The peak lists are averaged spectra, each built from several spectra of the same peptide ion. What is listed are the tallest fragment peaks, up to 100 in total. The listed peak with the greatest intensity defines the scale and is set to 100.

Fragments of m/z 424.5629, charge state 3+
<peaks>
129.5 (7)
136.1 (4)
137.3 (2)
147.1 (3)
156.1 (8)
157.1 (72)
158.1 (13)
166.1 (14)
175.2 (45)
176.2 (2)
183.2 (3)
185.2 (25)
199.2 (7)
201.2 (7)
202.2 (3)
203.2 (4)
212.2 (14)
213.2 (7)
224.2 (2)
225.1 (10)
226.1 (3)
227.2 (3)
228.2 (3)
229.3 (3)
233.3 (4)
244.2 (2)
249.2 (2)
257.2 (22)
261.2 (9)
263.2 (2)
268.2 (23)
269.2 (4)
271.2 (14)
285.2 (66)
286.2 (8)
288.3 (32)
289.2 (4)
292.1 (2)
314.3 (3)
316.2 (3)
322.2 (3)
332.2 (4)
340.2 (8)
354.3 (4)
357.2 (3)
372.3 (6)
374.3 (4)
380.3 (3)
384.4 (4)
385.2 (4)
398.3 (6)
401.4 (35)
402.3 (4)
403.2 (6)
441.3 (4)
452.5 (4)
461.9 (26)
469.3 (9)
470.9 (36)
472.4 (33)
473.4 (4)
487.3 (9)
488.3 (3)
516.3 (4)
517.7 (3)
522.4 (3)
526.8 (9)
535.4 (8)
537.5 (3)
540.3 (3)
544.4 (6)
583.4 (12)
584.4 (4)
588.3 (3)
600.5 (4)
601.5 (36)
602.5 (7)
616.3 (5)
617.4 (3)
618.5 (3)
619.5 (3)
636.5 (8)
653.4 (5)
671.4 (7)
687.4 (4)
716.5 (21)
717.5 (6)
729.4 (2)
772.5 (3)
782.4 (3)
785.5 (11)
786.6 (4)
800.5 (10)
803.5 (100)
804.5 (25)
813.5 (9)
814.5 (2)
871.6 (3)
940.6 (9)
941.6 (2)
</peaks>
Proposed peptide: ALFHSDEALLR - almost certain, 99%
Modified residues: none
Chemical formula: C57H90N16O17
Monoisotopic mass: 1270.6670 Da
Order not shown by the fragments: A1-L2
Assignments:
157.1 y(1)-H2O or a(2)
175.2 y(1)
185.2 b(2)
271.2 y(2)-NH3
288.3 y(2)
332.2 b(3)
384.4 y(3)-NH3
401.4 y(3)
461.9 y(8)-H2O^2
469.3 b(4)
470.9 y(8)^2
472.4 y(4)
473.4 y(4) M+1
544.4 y(9)^2
583.4 y(5)-H2O
601.5 y(5)
602.5 y(5) M+1
671.4 b(6)
716.5 y(6)
717.5 y(6) M+1
800.5 b(7)
803.5 y(7)
804.5 y(7) M+1
940.6 y(8)
941.6 y(8) M+1

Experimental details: The specimen is from Zea mays. Fragmentation | HCD. Fragment tolerance: 0.5 m/z.